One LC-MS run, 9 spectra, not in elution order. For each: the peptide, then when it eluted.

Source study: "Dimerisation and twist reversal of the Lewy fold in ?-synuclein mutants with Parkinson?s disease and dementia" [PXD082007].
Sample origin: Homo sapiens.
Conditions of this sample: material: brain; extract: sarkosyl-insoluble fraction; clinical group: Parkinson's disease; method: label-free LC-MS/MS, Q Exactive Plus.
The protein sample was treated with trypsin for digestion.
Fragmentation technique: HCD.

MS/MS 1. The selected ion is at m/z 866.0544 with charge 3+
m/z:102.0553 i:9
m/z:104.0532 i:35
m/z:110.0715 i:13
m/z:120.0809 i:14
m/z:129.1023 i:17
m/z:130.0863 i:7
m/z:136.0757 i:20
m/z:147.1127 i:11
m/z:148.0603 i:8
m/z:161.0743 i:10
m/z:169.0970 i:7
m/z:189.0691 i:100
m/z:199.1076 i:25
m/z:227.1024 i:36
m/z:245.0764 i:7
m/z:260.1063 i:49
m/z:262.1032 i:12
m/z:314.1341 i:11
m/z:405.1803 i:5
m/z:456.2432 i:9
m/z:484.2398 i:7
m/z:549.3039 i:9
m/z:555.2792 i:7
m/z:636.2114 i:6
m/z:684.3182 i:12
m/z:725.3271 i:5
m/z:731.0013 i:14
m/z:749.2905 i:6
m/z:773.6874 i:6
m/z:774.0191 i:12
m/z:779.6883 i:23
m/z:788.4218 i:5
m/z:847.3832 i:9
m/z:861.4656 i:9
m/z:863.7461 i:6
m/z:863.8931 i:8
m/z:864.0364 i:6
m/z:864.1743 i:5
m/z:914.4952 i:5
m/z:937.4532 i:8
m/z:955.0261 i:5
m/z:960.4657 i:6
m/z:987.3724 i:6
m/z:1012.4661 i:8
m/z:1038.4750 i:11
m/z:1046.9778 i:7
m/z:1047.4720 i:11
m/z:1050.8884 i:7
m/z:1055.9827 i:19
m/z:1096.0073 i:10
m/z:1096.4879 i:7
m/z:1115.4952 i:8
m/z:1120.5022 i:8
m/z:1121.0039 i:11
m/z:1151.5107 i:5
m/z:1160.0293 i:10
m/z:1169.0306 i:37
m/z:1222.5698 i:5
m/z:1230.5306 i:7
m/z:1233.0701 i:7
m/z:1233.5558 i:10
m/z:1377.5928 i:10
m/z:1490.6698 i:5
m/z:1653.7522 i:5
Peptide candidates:
* MGAPESGLAEYLFDKHTLGDSDNE (very high, 99%)
Labelled peaks: imm(E) = 102.0553, imm(M) = 104.0532, imm(H) = 110.0715, imm(F) = 120.0809, imm(Y) = 136.0757, y_1 = 148.0603, a_2 = 161.0743, int. AP = 169.0970, b_2 = 189.0691, int. PE-CO = 199.1076, int. PE = 227.1024, y_2-NH3 = 245.0764, b_3 = 260.1063, y_2 = 262.1032, int. PES = 314.1341, int. PESGL = 484.2398, int. PESGLA = 555.2792, y_6 = 636.2114, b_8-H2O = 725.3271, y_7 = 749.2905, y_21^3 = 779.6883, y_18^2 = 1012.4661, y_19-H2O^2 = 1046.9778, y_19-NH3^2 = 1047.4720, y_19^2 = 1055.9827, y_10 = 1115.4952, y_20^2 = 1120.5022, y_20^2 M+1 = 1121.0039, y_21-H2O^2 = 1160.0293, y_21^2 = 1169.0306, y_11 = 1230.5306, y_23^2 = 1233.0701, y_12 = 1377.5928, y_13 = 1490.6698, y_14 = 1653.7522
Recorded at 147.4 min

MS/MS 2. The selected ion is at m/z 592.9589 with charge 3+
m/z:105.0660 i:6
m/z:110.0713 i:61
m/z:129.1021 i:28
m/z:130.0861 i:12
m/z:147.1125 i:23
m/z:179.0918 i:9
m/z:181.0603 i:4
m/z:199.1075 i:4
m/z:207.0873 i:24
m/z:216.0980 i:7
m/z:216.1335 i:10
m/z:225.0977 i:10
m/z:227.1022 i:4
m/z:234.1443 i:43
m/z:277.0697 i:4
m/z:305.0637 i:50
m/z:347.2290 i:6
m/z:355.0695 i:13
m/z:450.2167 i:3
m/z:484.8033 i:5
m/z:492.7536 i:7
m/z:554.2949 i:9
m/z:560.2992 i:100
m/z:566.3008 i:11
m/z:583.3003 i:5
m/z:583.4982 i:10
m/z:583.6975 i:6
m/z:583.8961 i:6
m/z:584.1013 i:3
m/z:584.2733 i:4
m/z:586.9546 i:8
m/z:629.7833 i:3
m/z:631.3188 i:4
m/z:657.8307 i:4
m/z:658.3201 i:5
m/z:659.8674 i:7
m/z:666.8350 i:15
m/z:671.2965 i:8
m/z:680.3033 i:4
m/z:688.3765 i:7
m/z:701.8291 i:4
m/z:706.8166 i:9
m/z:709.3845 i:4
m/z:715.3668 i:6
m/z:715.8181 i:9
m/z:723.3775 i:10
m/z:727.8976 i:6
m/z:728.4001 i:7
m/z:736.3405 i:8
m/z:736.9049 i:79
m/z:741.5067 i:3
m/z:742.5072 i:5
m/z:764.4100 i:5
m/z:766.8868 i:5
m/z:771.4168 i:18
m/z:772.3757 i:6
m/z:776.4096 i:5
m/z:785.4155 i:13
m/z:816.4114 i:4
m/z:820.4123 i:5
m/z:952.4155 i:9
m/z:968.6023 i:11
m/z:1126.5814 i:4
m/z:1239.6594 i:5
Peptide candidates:
* HS[Phospho]PGPTRTVSTGTALSK (very high, 99%)
Labelled peaks: imm(H) = 110.0713, y_1-H2O = 129.1021, y_1-NH3 = 130.0861, y_1 = 147.1125, int. PT = 199.1075, b_2-H3PO4 = 207.0873, y_2-H2O = 216.1335, y_2 = 234.1443, a_2 = 277.0697, b_2 = 305.0637, y_3 = 347.2290, p-H3PO4^3 = 560.2992, p-H2O^3 = 586.9546, b_12^2 = 629.7833, b_13-H3PO4^2 = 631.3188, y_13^2 = 659.8674, b_14-H3PO4^2 = 666.8350, b_13-H2O^2 = 671.2965, b_13^2 = 680.3033, y_14^2 = 688.3765, b_14-H2O^2 = 706.8166, b_7-H3PO4 = 715.3668, b_14^2 = 715.8181, b_15-H3PO4^2 = 723.3775, y_15-H2O^2 = 727.8976, y_15-NH3^2 = 728.4001, y_15^2 = 736.9049, y_8 = 764.4100, b_16-H3PO4^2 = 766.8868, y_16-H3PO4^2 = 771.4168, b_15^2 = 772.3757, b_8-H3PO4 = 816.4114, y_16^2 = 820.4123
Recorded at 30.4 min

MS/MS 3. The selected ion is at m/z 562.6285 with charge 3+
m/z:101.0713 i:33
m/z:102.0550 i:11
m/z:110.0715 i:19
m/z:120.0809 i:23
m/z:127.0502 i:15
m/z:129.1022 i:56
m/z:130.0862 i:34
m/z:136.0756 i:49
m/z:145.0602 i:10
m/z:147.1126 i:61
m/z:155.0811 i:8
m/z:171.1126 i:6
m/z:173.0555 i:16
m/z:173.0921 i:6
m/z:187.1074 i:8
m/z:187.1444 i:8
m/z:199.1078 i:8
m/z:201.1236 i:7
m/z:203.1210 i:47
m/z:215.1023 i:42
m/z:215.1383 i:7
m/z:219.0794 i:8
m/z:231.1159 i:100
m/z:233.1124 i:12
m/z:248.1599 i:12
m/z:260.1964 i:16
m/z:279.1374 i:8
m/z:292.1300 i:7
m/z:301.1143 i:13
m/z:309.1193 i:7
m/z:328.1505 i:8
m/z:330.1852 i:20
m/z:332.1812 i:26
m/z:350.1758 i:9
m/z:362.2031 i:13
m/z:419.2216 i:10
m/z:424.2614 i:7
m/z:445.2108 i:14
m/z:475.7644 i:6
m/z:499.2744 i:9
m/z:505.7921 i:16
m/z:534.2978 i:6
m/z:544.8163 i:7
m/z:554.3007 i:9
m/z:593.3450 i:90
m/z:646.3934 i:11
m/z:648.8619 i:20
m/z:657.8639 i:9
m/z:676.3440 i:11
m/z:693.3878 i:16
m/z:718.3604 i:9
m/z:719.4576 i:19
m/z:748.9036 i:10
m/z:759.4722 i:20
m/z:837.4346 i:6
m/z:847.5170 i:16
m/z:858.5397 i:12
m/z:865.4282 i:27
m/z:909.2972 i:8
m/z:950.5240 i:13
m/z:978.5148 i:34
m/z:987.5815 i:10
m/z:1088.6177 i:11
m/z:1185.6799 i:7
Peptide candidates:
* GN[Deamidated]QAEPTEVIIRETK (very high, 98%)
Labelled peaks: imm(Q) = 101.0713, imm(E) = 102.0550, y_1-H2O = 129.1022, y_1-NH3 = 130.0862, a_2 = 145.0602, y_1 = 147.1126, b_2 = 173.0555, y_2 = 248.1599, b_3 = 301.1143, int. EPT = 328.1505, y_9^2 = 544.8163, y_10^2 = 593.3450, y_5 = 646.3934, y_11-H2O^2 = 648.8619, y_11^2 = 657.8639, y_12^2 = 693.3878, y_13-NH3^2 = 748.9036, y_6 = 759.4722, y_7 = 858.5397, y_8 = 987.5815, y_10 = 1185.6799
Recorded at 79.1 min

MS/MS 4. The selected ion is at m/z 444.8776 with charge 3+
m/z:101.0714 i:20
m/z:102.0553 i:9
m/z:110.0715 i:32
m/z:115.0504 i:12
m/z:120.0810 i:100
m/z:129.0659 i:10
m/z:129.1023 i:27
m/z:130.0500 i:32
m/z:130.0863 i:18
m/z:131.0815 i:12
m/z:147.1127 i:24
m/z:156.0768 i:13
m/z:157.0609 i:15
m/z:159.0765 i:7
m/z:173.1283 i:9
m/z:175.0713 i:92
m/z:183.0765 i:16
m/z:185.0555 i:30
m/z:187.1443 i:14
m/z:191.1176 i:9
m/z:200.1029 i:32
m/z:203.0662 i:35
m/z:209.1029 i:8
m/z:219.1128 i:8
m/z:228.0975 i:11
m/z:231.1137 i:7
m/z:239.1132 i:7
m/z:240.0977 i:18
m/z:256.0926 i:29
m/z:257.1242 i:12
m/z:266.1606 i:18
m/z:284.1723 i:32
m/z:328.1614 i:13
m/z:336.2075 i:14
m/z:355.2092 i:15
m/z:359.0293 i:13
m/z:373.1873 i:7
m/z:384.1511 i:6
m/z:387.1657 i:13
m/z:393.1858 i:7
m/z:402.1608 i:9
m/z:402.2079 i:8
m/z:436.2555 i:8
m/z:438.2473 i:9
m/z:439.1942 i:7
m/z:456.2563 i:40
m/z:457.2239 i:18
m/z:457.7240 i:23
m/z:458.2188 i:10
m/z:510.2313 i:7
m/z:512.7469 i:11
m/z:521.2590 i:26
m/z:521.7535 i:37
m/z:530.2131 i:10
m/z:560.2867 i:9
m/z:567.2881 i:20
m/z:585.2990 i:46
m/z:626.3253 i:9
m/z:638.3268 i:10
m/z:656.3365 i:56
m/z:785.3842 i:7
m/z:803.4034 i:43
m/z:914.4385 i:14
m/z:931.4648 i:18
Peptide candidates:
* N[Deamidated]SAQQFAETAHK (very high, 98%)
Labelled peaks: imm(Q) = 101.0714, imm(E) = 102.0553, imm(H) = 110.0715, imm(F) = 120.0810, y_1-H2O = 129.1023, y_1-NH3 = 130.0863, int. SA-CO = 131.0815, y_1 = 147.1127, int. SA = 159.0765, a_2 = 175.0713, b_2-H2O = 185.0555, int. FA-CO = 191.1176, int. AQ = 200.1029, b_2 = 203.0662, int. AH = 209.1029, int. FA = 219.1128, b_3-H2O = 256.0926, int. QQ = 257.1242, y_2-H2O = 266.1606, y_2 = 284.1723, int. AQQ = 328.1614, y_3 = 355.2092, b_4-H2O = 384.1511, b_4 = 402.1608, y_7^2 = 402.2079, y_4-H2O = 438.2473, int. ETAH = 439.1942, y_4 = 456.2563, y_8-NH3^2 = 457.7240, y_9-H2O^2 = 521.2590, y_9-NH3^2 = 521.7535, y_5-H2O = 567.2881, y_5 = 585.2990, y_6-H2O = 638.3268, y_6 = 656.3365, y_7 = 803.4034, y_8-NH3 = 914.4385, y_8 = 931.4648
Recorded at 27.4 min

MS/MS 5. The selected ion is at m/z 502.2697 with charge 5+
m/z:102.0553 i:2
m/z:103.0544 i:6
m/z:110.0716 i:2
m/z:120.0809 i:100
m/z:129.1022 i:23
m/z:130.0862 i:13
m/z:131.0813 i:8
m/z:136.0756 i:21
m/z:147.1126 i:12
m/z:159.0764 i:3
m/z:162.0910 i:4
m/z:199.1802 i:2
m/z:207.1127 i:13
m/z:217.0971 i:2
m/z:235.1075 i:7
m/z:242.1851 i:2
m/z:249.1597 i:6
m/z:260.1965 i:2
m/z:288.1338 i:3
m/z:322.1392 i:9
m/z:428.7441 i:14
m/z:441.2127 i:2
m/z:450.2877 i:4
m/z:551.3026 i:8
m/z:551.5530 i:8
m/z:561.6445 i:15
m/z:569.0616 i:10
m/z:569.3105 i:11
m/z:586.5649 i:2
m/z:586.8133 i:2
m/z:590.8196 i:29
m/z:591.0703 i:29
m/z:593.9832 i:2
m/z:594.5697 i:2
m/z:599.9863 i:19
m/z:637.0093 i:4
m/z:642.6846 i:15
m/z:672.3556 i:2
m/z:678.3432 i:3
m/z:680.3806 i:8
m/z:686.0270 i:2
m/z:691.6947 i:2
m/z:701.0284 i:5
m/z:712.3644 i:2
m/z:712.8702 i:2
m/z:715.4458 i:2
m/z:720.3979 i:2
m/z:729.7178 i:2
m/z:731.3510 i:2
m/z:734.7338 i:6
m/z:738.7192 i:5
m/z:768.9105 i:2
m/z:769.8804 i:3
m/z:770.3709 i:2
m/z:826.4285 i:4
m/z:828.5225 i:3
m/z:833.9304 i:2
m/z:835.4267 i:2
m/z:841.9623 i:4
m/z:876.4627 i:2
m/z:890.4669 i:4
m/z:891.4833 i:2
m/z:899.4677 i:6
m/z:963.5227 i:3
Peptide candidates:
* FSAYIKN[Deamidated]SRPEANEALERGLLK (high, 95%)
Labelled peaks: imm(E) = 102.0553, imm(F) = 120.0809, y_1-H2O = 129.1022, y_1-NH3 = 130.0862, int. SA-CO = 131.0813, imm(Y) = 136.0756, y_1 = 147.1126, int. SA = 159.0764, a_2 = 207.1127, b_2-H2O = 217.0971, b_2 = 235.1075, y_2-H2O = 242.1851, y_2 = 260.1965, b_3-H2O = 288.1338, int. SAY = 322.1392, y_8^2 = 450.2877, y_15^3 = 561.6445, y_16^3 = 599.9863, y_17^3 = 642.6846, y_18^3 = 680.3806, y_6 = 715.4458, y_13^2 = 720.3979, y_19^3 = 734.7338, y_7 = 828.5225, y_15^2 = 841.9623, y_16-H2O^2 = 890.4669, y_16^2 = 899.4677, y_17^2 = 963.5227
Recorded at 114.5 min

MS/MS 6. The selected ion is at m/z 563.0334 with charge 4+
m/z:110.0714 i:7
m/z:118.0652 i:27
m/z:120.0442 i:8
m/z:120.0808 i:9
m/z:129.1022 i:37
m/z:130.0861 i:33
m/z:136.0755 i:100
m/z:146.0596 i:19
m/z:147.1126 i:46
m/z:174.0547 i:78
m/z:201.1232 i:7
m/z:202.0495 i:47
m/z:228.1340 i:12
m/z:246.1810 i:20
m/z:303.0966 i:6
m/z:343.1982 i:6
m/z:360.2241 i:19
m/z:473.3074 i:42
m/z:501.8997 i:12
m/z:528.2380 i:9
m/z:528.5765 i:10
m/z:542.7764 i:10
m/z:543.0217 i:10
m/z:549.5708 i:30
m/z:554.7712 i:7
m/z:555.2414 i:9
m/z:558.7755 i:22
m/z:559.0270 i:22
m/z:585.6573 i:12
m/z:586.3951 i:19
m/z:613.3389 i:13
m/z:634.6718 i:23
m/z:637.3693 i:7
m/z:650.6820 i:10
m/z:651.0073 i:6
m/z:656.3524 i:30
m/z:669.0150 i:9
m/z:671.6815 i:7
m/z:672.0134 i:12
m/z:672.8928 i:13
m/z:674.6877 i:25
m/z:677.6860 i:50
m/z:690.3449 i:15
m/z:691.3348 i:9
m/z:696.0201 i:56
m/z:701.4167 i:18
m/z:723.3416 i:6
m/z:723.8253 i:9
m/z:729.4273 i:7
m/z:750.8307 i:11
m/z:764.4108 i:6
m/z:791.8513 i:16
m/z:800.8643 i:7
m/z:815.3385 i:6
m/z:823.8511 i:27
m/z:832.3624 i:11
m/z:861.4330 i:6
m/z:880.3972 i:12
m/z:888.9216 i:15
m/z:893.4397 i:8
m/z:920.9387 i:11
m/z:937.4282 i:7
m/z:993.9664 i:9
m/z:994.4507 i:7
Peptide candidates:
* W[Dioxidation]EM[Oxidation]ARHLREYQDLLNVK (high, 90%)
Labelled peaks: imm(H) = 110.0714, y_1-H2O = 129.1022, y_1-NH3 = 130.0861, imm(Y) = 136.0755, y_1 = 147.1126, int. LN = 228.1340, y_2 = 246.1810, y_3-NH3 = 343.1982, y_3 = 360.2241, y_4 = 473.3074, b_12^3 = 555.2414, p-NH3^4 = 558.7755, p-NH3^4 M+1 = 559.0270, y_14^3 = 585.6573, y_5 = 586.3951, y_15^3 = 634.6718, y_16^3 = 677.6860, y_6 = 701.4167, y_12^2 = 764.4108, b_12-NH3^2 = 823.8511, b_12^2 = 832.3624, b_13-NH3^2 = 880.3972, b_13^2 = 888.9216, b_15-NH3^2 = 993.9664
Recorded at 109.9 min

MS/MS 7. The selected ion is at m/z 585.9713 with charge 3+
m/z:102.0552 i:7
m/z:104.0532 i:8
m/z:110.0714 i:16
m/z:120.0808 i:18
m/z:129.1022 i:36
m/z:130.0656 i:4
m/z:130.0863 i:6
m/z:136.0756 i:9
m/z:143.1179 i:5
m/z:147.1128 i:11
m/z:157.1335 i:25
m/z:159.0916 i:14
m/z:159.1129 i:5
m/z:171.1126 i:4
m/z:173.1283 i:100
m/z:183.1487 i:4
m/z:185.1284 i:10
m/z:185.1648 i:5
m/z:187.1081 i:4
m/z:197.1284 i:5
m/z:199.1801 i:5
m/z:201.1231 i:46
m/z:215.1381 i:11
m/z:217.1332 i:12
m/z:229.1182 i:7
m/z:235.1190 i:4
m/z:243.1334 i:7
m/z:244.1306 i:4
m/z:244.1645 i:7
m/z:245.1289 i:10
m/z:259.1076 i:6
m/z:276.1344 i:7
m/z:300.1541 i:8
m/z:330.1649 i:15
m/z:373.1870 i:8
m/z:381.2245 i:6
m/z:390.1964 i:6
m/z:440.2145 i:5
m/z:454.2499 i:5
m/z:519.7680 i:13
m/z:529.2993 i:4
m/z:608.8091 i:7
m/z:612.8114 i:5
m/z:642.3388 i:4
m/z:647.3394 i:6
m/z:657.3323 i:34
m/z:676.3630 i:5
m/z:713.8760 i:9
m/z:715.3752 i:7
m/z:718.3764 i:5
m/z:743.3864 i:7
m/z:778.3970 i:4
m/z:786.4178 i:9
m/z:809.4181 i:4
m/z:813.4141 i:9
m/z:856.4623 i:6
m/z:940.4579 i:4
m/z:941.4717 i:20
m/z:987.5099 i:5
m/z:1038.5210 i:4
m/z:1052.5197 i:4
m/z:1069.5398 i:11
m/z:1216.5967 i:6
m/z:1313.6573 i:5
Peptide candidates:
* SLELPFQGAHRLMWA (very high, 99%)
Labelled peaks: imm(E) = 102.0552, imm(M) = 104.0532, imm(H) = 110.0714, imm(F) = 120.0808, imm(W) = 159.0916, a_2 = 173.1283, b_2 = 201.1231, int. LE-CO = 215.1381, int. PF-CO = 217.1332, int. LE = 243.1334, int. PF = 245.1289, y_2 = 276.1344, b_3 = 330.1649, int. PFQ = 373.1870, y_10^2 = 608.8091, y_11^2 = 657.3323, y_5 = 676.3630, y_12^2 = 713.8760, y_13^2 = 778.3970, y_6 = 813.4141, y_8 = 941.4717, y_9-NH3 = 1052.5197, y_9 = 1069.5398, y_10 = 1216.5967, y_11 = 1313.6573
Recorded at 149.2 min

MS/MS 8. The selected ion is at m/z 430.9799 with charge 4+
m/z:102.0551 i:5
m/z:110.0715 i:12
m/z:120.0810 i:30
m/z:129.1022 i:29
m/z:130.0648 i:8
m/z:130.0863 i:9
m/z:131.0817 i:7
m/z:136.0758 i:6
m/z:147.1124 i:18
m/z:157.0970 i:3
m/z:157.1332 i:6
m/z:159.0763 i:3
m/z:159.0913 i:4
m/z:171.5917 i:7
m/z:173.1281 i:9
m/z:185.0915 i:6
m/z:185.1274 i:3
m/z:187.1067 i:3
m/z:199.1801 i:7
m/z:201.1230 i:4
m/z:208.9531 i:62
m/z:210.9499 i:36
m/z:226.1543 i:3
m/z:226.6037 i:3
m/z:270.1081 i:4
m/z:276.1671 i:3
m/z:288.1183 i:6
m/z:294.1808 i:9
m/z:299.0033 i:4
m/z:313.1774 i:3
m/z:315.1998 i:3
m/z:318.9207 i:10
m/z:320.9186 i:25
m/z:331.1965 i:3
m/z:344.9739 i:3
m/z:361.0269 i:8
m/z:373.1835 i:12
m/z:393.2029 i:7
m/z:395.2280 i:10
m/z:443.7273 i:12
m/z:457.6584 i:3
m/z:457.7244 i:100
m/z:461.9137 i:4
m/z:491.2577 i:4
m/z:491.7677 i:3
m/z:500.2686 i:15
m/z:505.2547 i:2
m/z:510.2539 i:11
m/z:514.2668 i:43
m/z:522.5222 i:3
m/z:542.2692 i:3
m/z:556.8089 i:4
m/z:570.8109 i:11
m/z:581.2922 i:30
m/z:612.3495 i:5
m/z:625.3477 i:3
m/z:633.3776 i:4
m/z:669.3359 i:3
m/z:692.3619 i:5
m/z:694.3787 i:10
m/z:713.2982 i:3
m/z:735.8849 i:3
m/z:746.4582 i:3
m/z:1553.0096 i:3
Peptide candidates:
* RTN[Deamidated]QRGAEILADTFK (high, 95%)
Labelled peaks: imm(E) = 102.0551, imm(F) = 120.0810, y_1-H2O = 129.1022, y_1-NH3 = 130.0863, y_1 = 147.1124, int. LA-CO = 157.1332, int. LA = 185.1274, int. ADT-H2O = 270.1081, int. ADT = 288.1183, y_2 = 294.1808, b_3 = 373.1835, b_7^2 = 393.2029, y_3 = 395.2280, b_8^2 = 457.7244, y_4 = 510.2539, b_9^2 = 514.2668, b_10^2 = 570.8109, y_5 = 581.2922, y_6 = 694.3787
Recorded at 96.9 min

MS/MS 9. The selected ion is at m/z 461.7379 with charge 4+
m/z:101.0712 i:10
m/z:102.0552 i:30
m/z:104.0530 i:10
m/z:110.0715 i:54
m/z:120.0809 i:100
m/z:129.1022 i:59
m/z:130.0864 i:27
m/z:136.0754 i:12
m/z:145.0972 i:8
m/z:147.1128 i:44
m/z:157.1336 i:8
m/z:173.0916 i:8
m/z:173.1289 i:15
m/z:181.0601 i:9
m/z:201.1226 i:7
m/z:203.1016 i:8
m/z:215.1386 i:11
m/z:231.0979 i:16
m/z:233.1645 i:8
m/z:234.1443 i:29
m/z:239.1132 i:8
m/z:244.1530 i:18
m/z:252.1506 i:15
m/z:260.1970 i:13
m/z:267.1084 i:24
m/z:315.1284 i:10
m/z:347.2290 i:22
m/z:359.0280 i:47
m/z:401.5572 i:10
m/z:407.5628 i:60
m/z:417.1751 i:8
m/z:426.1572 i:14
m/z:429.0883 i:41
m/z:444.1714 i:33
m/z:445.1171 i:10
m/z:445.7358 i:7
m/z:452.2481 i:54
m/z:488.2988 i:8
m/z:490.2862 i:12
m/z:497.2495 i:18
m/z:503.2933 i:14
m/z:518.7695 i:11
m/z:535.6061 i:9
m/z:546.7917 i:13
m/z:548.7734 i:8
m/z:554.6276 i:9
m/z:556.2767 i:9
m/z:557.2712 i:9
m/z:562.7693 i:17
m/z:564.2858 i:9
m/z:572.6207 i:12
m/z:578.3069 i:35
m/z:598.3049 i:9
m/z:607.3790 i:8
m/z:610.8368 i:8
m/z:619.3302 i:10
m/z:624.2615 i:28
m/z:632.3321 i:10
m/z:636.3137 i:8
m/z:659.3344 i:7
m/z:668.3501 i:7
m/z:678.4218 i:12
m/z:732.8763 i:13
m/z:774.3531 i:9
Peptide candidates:
* HEIEN[Deamidated]LRAFTEERAK (very high, 99%)
Labelled peaks: imm(E) = 102.0552, imm(H) = 110.0715, imm(F) = 120.0809, y_1-H2O = 129.1022, y_1-NH3 = 130.0864, y_1 = 147.1128, y_2-NH3 = 201.1226, a_2 = 239.1132, y_4^2 = 252.1506, b_2 = 267.1084, y_10^3 = 407.5628, int. LRAF = 488.2988, y_4 = 503.2933, b_9^2 = 556.2767, y_10^2 = 610.8368, b_5 = 624.2615, y_5 = 632.3321, y_11^2 = 668.3501, y_12^2 = 732.8763
Recorded at 82.0 min